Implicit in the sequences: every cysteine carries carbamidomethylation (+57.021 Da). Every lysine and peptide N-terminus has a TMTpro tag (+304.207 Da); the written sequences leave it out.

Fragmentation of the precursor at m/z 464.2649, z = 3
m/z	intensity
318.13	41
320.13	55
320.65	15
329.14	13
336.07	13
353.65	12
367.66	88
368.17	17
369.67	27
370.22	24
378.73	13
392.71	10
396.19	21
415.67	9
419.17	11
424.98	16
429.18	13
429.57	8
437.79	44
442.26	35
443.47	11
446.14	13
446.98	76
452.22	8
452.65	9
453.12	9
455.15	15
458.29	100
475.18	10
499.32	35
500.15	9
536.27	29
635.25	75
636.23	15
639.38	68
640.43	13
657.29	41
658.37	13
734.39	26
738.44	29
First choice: ACVVGTGPIGR, probability 0.99
Modified residues: only the fixed ones | Elemental formula: C53[13C]7H104N16[15N]2O17S | Explained intensity: 51% | Bond coverage: 6 of 10 | From protein: D-3-phosphoglycerate dehydrogenase (KY5_2969, A0A291Q918) | Residues: 144-154 | Species: Streptomyces formicae
Assigned peaks:
y4 442.26
y5 +G 499.32
y7 +GT 657.29
y7++ 329.14
y8++ +V 378.73
b2 +AC 536.27
b3 +V 635.25
b4 +V 734.39
b5++ +G 396.19
b6++ +T 446.98
b7++ +G 475.18
b6-H2O++ 437.79
parent-H2O+++ 458.29
y5 M+1 500.15
b3 M+1 636.23
y7 M+1 658.37

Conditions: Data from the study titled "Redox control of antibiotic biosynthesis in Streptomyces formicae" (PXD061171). organism=Streptomyces formicae. Conditions of this sample: material: whole-cell biomass; medium: SFM agar; time: 5 days growth. Proteolytic enzyme: trypsin. For these measurements the instrument was Orbitrap Eclipse and fragmentation was done by CID. MS2 resolution: low (0.5 m/z tolerance).